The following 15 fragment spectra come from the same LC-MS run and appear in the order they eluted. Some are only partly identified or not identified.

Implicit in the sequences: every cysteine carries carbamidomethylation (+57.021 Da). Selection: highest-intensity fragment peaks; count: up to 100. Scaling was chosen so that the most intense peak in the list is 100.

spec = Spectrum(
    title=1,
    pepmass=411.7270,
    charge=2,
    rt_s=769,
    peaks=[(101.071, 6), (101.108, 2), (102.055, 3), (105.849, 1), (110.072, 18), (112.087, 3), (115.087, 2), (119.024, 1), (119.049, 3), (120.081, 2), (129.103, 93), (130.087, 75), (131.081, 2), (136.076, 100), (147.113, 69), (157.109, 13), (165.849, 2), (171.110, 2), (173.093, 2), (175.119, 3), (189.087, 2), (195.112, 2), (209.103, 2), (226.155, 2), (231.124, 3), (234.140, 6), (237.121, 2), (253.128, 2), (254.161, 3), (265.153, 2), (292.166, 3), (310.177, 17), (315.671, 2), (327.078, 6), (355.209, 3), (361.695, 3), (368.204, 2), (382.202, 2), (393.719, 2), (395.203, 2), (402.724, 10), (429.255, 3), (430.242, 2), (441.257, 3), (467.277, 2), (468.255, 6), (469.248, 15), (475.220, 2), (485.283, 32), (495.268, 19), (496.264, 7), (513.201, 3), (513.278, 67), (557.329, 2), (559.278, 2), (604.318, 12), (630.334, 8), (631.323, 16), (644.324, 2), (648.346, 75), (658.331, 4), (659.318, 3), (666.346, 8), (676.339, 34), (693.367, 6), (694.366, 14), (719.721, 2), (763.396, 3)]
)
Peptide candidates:
#1 RPTGTYK | 0.98
Formula: C36H59N11O11; Bonds covered: 5 of 6; Measured neutral mass: 821.439 Da
Explained peaks:
101.108 → imm K
112.087 → imm R-NH3
129.103 → y1-H2O
130.087 → y1-NH3
136.076 → imm Y
147.113 → y1
254.161 → b2
292.166 → y2-H2O
310.177 → y2
355.209 → b3
395.203 → b4-NH3
402.724 → precursor-H2O 2+
485.283 → a5
495.268 → b5-H2O
513.278 → b5
648.346 → a6
658.331 → b6-H2O
659.318 → b6-NH3
666.346 → y6
676.339 → b6

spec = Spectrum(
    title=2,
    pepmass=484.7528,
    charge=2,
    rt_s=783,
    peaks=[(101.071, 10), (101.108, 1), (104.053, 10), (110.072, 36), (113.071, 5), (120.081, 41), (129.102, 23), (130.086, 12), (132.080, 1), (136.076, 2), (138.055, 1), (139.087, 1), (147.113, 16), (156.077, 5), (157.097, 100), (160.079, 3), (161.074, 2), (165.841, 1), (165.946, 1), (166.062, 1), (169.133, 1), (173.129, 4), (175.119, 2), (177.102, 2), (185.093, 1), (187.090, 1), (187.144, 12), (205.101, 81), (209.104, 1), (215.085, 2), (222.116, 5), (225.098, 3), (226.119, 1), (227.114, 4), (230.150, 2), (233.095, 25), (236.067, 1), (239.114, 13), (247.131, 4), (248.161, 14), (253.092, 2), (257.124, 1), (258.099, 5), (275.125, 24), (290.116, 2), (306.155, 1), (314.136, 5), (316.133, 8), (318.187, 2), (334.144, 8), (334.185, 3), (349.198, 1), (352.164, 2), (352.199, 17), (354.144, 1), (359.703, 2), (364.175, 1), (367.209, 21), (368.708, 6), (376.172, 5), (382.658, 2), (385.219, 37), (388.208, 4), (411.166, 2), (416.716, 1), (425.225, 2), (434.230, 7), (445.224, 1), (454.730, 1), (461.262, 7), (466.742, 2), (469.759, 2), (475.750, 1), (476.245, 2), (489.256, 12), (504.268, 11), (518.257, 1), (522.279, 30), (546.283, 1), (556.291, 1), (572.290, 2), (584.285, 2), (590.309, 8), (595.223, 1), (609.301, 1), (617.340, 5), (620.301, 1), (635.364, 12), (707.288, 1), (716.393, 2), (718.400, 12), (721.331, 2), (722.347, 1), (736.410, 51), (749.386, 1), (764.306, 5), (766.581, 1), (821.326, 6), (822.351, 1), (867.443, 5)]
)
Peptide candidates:
#1 TMTIHHTK | 0.99
Formula: C41H69N13O12S; Bonds covered: 7 of 7; Measured neutral mass: 967.491 Da
Explained peaks:
101.108 → imm K
104.053 → imm M
110.072 → imm H
129.102 → y1-H2O
130.086 → y1-NH3
147.113 → y1
205.101 → a2
215.085 → b2-H2O
230.150 → y2-H2O
233.095 → b2
239.114 → HT internal
247.131 → HH-CO internal
248.161 → y2
275.125 → HH internal
316.133 → b3-H2O
318.187 → y5 2+
334.144 → b3
334.185 → TIH-H2O internal
352.199 → TIH internal
359.703 → y6-H2O 2+
367.209 → y3-H2O
368.708 → y6 2+
376.172 → HHT internal
385.219 → y3
388.208 → IHH internal
425.225 → y7-H2O 2+
434.230 → y7 2+
475.750 → precursor-H2O 2+
476.245 → precursor-NH3 2+
489.256 → TIHH internal
504.268 → y4-H2O
522.279 → y4
556.291 → a5
584.285 → b5
635.364 → y5
718.400 → y6-H2O
736.410 → y6
867.443 → y7

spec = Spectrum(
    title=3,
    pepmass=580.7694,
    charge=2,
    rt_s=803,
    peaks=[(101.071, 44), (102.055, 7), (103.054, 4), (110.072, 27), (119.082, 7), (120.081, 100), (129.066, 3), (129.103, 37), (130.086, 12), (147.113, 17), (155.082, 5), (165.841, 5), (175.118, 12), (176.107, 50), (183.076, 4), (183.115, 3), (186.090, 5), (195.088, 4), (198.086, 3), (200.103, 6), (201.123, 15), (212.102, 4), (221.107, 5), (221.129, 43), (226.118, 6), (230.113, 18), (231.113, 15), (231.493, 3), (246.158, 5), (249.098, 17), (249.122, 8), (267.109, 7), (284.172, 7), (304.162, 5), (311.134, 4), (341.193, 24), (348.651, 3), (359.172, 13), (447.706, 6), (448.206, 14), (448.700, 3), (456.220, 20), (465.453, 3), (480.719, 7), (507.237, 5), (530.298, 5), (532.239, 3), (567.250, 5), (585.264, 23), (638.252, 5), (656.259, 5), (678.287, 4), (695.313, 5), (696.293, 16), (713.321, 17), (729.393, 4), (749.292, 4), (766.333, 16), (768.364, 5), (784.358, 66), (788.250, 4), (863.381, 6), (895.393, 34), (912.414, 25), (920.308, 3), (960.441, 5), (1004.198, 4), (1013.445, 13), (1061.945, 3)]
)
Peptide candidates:
#1 FTQAQEDGHK | 0.99
Formula: C49H73N15O18; Bonds covered: 9 of 9; Measured neutral mass: 1159.524 Da
Explained peaks:
101.071 → imm Q
102.055 → imm E
110.072 → imm H
120.081 → imm F
129.103 → y1-H2O
130.086 → y1-NH3
147.113 → y1
195.088 → GH internal
200.103 → QA internal
212.102 → TQ-H2O internal
221.129 → a2
230.113 → TQ internal
231.113 → b2-H2O
249.122 → b2
284.172 → y2
341.193 → y3
348.651 → y6-NH3 2+
359.172 → b3-H2O
447.706 → y8-H2O 2+
448.206 → y8-NH3 2+
456.220 → y4
507.237 → y9 2+
567.250 → y5-H2O
585.264 → y5
695.313 → y6-H2O
696.293 → y6-NH3
713.321 → y6
784.358 → y7
895.393 → y8-NH3
912.414 → y8

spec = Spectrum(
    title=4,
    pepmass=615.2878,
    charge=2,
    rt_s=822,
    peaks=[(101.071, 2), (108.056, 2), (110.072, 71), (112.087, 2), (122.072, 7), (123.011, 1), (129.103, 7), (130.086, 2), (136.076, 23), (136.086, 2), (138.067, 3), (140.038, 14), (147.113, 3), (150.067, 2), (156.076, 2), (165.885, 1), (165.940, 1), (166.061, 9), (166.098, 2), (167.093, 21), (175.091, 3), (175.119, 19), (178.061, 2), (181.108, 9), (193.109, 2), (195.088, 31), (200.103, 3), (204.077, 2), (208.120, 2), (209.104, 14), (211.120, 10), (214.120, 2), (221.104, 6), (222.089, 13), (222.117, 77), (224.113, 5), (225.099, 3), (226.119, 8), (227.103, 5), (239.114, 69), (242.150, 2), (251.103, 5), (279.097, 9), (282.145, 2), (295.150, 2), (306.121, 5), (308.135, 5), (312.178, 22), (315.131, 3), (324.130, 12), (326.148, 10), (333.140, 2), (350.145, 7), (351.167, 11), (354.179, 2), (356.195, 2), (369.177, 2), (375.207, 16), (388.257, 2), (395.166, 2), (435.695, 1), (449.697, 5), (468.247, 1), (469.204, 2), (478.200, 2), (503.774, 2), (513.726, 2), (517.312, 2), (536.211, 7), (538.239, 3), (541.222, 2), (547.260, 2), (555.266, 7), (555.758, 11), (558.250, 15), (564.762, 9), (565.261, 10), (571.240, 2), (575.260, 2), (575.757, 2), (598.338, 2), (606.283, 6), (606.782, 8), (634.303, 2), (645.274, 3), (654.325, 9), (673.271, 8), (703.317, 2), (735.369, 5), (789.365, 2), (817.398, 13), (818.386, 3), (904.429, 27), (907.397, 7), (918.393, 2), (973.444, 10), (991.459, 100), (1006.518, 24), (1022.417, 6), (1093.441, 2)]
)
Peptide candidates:
#1 THSSYVNEHR | 0.99
Formula: C51H76N18O18; Bonds covered: 9 of 9; Measured neutral mass: 1228.561 Da
Explained peaks:
110.072 → imm H
112.087 → imm R-NH3
136.076 → imm Y
175.119 → y1
211.120 → a2
214.120 → VN internal
221.104 → b2-H2O
225.099 → HS internal
239.114 → b2
251.103 → SY internal
295.150 → y2-NH3
308.135 → b3-H2O
312.178 → y2
326.148 → b3
395.166 → b4-H2O
538.239 → y4-NH3
555.266 → y4
555.758 → y9-H2O 2+
564.762 → y9 2+
565.261 → y9 2+ isotope
606.283 → precursor-H2O 2+
606.782 → precursor-NH3 2+
654.325 → y5
789.365 → b7
817.398 → y6
904.429 → y7
918.393 → b8
973.444 → y8-H2O
991.459 → y8

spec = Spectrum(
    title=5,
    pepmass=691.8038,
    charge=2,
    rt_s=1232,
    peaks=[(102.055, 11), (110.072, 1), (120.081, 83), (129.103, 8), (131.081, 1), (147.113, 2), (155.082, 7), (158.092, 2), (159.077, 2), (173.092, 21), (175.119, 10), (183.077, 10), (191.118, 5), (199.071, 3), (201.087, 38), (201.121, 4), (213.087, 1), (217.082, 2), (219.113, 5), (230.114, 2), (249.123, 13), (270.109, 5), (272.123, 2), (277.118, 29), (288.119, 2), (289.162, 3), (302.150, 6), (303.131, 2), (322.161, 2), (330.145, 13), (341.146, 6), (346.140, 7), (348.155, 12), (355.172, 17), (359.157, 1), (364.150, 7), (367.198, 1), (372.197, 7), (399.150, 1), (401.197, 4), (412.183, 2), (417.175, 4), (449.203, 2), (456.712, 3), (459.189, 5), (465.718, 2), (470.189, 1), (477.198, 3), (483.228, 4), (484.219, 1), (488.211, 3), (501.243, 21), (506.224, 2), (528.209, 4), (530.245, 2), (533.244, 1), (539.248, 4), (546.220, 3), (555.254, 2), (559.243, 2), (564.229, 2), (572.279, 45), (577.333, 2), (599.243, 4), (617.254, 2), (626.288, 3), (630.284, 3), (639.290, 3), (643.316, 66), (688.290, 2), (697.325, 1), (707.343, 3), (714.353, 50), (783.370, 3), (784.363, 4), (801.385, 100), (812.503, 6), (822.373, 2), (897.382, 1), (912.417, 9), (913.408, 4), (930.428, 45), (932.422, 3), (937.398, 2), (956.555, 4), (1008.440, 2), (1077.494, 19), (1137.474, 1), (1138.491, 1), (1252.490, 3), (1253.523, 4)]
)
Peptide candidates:
#1 KDEADDAATSAMR selected as M+2 | 0.55
#2 other | 0.45
Measured neutral mass: 1381.593 Da (M+2 peak)
Explained peaks:
102.055 → imm E
158.092 → y1-NH3
175.119 → y1
364.150 → b7-H2O 2+
459.189 → b9 2+
559.243 → b5
707.343 → y7
822.373 → y8
937.398 → y9
1008.440 → y10
1137.474 → y11
1252.490 → y12

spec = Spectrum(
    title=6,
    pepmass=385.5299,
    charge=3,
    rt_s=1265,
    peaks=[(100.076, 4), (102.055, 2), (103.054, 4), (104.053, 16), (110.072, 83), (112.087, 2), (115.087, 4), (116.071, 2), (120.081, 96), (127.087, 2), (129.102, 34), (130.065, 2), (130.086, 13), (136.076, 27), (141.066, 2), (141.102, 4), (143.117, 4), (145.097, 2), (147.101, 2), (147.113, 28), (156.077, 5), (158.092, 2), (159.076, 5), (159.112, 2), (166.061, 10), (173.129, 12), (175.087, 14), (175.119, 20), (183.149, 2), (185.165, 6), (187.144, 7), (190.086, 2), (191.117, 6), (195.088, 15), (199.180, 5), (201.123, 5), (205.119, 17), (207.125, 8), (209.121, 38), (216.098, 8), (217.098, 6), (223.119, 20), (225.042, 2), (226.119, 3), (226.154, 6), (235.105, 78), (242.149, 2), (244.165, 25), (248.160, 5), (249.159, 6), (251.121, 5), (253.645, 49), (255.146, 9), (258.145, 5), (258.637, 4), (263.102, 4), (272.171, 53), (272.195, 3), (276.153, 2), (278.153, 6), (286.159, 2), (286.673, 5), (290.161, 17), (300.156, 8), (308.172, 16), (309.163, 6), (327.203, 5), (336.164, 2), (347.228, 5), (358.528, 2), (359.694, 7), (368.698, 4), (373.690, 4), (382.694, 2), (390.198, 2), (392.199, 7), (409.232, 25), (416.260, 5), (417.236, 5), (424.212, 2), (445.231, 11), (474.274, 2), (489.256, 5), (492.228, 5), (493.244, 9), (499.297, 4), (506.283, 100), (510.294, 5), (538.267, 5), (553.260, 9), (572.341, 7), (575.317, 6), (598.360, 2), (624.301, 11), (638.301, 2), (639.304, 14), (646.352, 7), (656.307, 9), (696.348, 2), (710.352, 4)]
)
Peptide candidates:
#1 HGLHATFM[Oxidation]PK | 0.99
Formula: C52H79N15O13S; Bonds covered: 8 of 9; Measured neutral mass: 1153.568 Da
Explained peaks:
104.053 → imm M
110.072 → imm H
120.081 → imm F
129.102 → y1-H2O
130.086 → y1-NH3
147.113 → y1
195.088 → b2
223.119 → b4 2+
226.154 → y2-H2O
244.165 → y2
258.637 → b5 2+
290.161 → b3-H2O
300.156 → b6-H2O 2+
308.172 → b3
309.163 → b6 2+
327.203 → y3-CH4SO
373.690 → b7-H2O 2+
382.694 → b7 2+
417.236 → a4
424.212 → y7 2+
445.231 → b4
474.274 → y4-CH4SO
538.267 → y4
575.317 → y5-CH4SO
646.352 → y6-CH4SO
710.352 → y6

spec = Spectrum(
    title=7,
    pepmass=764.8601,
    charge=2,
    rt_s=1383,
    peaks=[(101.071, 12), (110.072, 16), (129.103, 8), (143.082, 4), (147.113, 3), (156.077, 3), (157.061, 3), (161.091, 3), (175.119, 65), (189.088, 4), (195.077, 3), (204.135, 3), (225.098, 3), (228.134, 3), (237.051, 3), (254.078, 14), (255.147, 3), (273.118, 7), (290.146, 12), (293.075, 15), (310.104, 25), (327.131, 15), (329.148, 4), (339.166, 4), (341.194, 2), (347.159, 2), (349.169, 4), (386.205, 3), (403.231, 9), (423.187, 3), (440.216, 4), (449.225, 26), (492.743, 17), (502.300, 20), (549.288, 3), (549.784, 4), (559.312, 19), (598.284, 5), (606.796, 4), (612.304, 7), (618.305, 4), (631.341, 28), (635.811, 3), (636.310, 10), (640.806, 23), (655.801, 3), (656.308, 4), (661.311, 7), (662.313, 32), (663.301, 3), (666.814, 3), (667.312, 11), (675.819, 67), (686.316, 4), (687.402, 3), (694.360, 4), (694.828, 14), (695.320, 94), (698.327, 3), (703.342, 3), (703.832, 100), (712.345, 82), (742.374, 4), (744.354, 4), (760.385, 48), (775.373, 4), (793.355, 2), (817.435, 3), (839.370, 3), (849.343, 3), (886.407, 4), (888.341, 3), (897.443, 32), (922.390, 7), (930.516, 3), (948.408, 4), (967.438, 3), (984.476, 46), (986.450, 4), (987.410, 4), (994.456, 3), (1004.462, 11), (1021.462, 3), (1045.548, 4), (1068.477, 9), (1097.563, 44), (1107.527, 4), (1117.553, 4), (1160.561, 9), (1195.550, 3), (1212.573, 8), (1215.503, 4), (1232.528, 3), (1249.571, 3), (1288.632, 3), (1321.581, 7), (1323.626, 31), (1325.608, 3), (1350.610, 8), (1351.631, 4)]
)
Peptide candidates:
#1 STGTLTQYSTM[Oxidation]HGK selected as M+1 | 0.40
#2 other | 0.60
Measured neutral mass: 1527.706 Da (M+1 peak)
Explained peaks:
101.071 → imm Q
110.072 → imm H
129.103 → y1-H2O
147.113 → y1
161.091 → a2
189.088 → b2
204.135 → y2
329.148 → b4-H2O
341.194 → y3
347.159 → b4
661.311 → y12-H2O 2+
775.373 → y7-CH4SO
839.370 → y7
967.438 → y8
1068.477 → y9

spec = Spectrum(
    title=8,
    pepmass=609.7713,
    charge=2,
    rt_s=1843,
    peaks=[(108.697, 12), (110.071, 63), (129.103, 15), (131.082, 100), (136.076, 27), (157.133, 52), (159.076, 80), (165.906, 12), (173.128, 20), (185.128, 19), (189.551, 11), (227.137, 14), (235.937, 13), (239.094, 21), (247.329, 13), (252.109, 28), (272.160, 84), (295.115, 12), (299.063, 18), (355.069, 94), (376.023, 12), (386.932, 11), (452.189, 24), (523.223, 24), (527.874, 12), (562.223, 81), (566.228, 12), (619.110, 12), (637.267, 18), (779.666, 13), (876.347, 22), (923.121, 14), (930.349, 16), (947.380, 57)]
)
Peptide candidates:
#1 SAIANAEHNYE | 0.65
#2 other | 0.35
Measured neutral mass: 1217.528 Da
Explained peaks:
110.071 → imm H
131.082 → a2
136.076 → imm Y
157.133 → AI-CO internal
159.076 → b2
185.128 → AI internal
252.109 → HN internal
272.160 → b3
452.189 → NAEH internal
562.223 → y4
876.347 → y7
930.349 → y8-NH3
947.380 → y8

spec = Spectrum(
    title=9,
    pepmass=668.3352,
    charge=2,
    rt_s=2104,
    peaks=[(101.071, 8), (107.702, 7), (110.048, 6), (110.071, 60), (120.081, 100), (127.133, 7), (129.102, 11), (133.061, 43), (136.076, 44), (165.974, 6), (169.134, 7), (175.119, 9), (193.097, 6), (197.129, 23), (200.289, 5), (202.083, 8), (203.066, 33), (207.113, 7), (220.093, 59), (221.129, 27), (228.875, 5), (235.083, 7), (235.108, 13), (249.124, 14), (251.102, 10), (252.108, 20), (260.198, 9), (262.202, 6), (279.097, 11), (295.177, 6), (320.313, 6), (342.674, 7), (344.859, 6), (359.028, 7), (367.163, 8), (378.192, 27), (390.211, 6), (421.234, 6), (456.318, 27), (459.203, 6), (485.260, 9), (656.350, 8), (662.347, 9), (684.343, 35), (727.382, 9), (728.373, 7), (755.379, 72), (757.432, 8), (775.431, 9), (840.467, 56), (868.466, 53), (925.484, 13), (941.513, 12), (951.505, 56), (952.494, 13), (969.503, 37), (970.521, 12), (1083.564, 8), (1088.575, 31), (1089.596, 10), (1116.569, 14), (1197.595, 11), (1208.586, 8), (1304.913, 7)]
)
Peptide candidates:
#1 RPTGSNAAITFSN | 0.99
Formula: C56H90N18O20; Bonds covered: 6 of 12; Measured neutral mass: 1334.656 Da
Explained peaks:
120.081 → imm F
133.061 → y1
202.083 → y2-H2O
203.066 → y2-NH3
207.113 → FS-CO internal
220.093 → y2
221.129 → TF-CO internal
235.108 → FS internal
249.124 → TF internal
342.674 → b7 2+
367.163 → y3
378.192 → b8 2+
485.260 → b10 2+
656.350 → a7
684.343 → b7
727.382 → a8
755.379 → b8
840.467 → a9
868.466 → b9
941.513 → a10
951.505 → b10-H2O
952.494 → b10-NH3
969.503 → b10
1116.569 → b11

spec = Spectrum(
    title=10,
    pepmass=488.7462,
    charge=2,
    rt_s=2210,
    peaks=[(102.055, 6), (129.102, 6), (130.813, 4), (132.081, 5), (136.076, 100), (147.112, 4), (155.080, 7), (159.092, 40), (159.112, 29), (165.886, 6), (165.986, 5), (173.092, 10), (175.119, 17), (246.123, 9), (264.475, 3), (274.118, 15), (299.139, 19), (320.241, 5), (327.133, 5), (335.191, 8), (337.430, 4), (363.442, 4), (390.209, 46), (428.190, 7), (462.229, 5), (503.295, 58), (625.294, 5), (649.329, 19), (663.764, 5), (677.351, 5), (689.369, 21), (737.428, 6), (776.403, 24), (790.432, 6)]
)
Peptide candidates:
#1 EASWITNR | 0.99
Formula: C42H65N13O14; Bonds covered: 5 of 7; Measured neutral mass: 975.478 Da
Explained peaks:
102.055 → a1
159.092 → imm W
173.092 → a2
175.119 → y1
246.123 → SW-CO internal
274.118 → SW internal
390.209 → y3
503.295 → y4
689.369 → y5
776.403 → y6

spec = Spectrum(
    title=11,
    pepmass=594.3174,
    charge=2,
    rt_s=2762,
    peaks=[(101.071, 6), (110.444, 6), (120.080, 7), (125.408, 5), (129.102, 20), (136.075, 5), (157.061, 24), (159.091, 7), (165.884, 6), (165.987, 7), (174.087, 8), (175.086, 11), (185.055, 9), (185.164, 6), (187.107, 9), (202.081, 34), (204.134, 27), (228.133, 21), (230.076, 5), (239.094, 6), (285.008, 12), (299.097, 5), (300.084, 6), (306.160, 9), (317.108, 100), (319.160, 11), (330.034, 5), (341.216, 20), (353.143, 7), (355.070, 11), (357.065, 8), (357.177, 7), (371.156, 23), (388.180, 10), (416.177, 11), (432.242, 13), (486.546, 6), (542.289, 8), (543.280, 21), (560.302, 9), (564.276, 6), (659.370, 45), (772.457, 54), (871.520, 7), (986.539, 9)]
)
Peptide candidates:
#1 SNDVIVQLN[Deamidated]GK | 0.99
Formula: C50H86N14O19; Bonds covered: 8 of 10; Measured neutral mass: 1186.620 Da
Explained peaks:
101.071 → imm Q
129.102 → y1-H2O
174.087 → a2
185.055 → b2-NH3
187.107 → y2-NH3
202.081 → b2
204.134 → y2
228.133 → VQ internal
230.076 → ND internal
299.097 → b3-H2O
300.084 → b3-NH3
317.108 → b3
319.160 → y3
341.216 → IVQ internal
357.177 → QLN[Deamidated] internal
388.180 → a4
416.177 → b4
432.242 → y4
542.289 → y10-NH3 2+
543.280 → y5-NH3
560.302 → y5
659.370 → y6
772.457 → y7
871.520 → y8
986.539 → y9

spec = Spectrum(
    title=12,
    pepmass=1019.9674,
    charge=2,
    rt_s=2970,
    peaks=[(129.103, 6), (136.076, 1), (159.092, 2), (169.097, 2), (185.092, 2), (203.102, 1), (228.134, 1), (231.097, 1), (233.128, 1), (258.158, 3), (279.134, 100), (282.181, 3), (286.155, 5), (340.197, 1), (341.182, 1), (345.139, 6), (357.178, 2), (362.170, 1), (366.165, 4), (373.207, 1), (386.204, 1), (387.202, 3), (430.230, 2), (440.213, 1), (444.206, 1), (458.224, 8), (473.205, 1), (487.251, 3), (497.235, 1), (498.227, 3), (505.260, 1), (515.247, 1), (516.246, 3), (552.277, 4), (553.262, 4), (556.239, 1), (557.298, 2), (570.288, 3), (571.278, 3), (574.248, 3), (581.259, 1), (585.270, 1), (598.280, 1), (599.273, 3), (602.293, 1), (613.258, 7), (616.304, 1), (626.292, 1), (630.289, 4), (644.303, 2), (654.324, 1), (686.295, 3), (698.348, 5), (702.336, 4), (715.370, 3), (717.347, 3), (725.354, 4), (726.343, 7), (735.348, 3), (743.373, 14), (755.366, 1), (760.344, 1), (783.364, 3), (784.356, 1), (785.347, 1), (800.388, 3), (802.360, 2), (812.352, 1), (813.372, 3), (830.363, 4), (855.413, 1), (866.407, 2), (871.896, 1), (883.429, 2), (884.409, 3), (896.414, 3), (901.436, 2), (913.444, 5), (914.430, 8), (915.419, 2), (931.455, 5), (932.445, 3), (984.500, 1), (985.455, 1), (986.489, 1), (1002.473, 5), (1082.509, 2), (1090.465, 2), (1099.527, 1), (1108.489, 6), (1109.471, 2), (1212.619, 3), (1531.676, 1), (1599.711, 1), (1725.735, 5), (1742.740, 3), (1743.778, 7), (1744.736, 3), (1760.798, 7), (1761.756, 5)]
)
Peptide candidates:
#1 QTKPDPYTPALSSDDGSPY | 0.90
Formula: C89H131N21O34; Bonds covered: 6 of 18; Measured neutral mass: 2037.920 Da
Explained peaks:
136.076 → imm Y
169.097 → PA internal
185.092 → SP internal
279.134 → y2
282.181 → PAL internal
340.197 → b3-H2O
341.182 → b3-NH3
362.170 → PYT internal
366.165 → y3
473.205 → PDPY internal
552.277 → b5-H2O
553.262 → b5-NH3
570.288 → b5
574.248 → PDPYT internal
813.372 → b7-NH3
871.896 → b17-H2O 2+
896.414 → y17-H2O 2+
913.444 → b8-H2O
914.430 → b8-NH3
931.455 → b8
1082.509 → b10-NH3
1090.465 → y11-H2O
1099.527 → b10
1108.489 → y11
1212.619 → b11
1599.711 → b15-NH3
1743.778 → b17-NH3
1760.798 → b17

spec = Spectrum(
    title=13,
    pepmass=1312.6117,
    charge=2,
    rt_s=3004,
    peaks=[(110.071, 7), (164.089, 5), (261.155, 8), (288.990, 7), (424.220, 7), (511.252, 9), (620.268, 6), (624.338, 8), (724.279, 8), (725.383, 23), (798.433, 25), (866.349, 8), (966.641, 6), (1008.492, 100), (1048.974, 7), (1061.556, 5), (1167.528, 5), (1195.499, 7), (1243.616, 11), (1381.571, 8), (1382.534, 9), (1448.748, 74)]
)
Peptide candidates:
#1 YQHHDGQTDIANGANYITLSYNK selected as M+1 | 0.50
#2 YQHHDGQTDIAN[Deamidated]GANYITLSYNK | 0.40
Either deamidation, or the instrument picked a heavier isotope.
Measured neutral mass: 2623.209 Da (M+1 peak)
Explained peaks (best match):
110.071 → imm H
261.155 → y2
424.220 → y3
511.252 → y4
624.338 → y5
725.383 → y6
866.349 → b7
1195.499 → b10
1243.616 → y11

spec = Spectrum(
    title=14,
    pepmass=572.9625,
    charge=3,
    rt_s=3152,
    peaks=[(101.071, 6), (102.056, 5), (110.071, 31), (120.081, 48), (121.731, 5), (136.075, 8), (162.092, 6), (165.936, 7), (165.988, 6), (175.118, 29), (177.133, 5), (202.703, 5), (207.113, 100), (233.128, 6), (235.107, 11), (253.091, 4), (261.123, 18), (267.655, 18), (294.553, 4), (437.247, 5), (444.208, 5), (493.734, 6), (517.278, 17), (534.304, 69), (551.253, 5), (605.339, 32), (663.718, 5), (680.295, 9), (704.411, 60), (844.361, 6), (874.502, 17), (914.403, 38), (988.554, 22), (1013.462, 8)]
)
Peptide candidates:
#1 SFELDHNAVVAPYVR | 0.99
Formula: C78H117N21O23; Bonds covered: 9 of 14; Measured neutral mass: 1715.866 Da
Explained peaks:
102.056 → imm E
110.071 → imm H
120.081 → imm F
136.075 → imm Y
175.118 → y1
207.113 → a2
233.128 → PY-CO internal
235.107 → b2
253.091 → DH internal
261.123 → PY internal
267.655 → y4 2+
437.247 → y3
517.278 → y4-NH3
534.304 → y4
605.339 → y5
704.411 → y6
874.502 → y8
914.403 → b8
988.554 → y9
1013.462 → b9

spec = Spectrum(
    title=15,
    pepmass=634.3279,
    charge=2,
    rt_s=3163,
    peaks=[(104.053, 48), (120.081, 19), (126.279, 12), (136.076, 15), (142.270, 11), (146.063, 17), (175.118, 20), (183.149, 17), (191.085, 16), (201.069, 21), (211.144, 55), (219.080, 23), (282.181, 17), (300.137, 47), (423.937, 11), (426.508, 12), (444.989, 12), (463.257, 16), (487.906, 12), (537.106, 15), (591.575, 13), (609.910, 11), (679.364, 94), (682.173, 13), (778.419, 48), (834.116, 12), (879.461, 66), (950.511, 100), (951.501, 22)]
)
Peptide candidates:
#1 MSVATVYNNLR | 0.99
Formula: C54H90N16O17S; Bonds covered: 6 of 10; Measured neutral mass: 1266.641 Da
Explained peaks:
104.053 → imm M
136.076 → imm Y
175.118 → y1
191.085 → a2
201.069 → b2-H2O
219.080 → b2
300.137 → b3-H2O
679.364 → y5
778.419 → y6
879.461 → y7
950.511 → y8

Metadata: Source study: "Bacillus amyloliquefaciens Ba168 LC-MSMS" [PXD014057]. Organism of origin: Bacillus amyloliquefaciens. Shotgun proteomic profiling of the secreted proteins of the biocontrol strain Bacillus amyloliquefaciens Ba168 to identify antimicrobial proteins active against apple blue mold (Penicillium expansum). A single culture supernatant protein sample was analysed; no comparative groups. Sample details: strain: Ba168 (CGMCC 6462); material: culture supernatant proteins; medium: inorganic nitrogen medium (glucose, ammonium sulfate); time: 72 h; extract: ammonium sulfate precipitate, tryptic digest. The proteins were cleaved with trypsin. Run on Q Exactive.